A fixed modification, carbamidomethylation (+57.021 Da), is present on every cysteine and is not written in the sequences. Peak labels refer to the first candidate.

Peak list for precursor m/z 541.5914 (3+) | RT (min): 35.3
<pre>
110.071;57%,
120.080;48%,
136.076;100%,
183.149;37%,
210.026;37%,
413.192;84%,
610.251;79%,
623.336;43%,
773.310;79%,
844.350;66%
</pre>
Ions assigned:
610.251  y5
773.310  y6 +Y
844.350  y7 +A
413.192  b3 +FQH
623.336  b5 +PL
110.071  immonium H
120.080  immonium F
136.076  immonium Y
Assignment: FQHPLGVAYCESSK, 0.90
Molecular formula: C72H107N19O22S
Precursor mass error: -2.2 ppm
Intensity explained: 88%
Bonds covered: 5 of 13
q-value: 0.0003

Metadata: Proteolytic enzyme: trypsin. Precursors were fragmented using HCD; instrument: Q Exactive.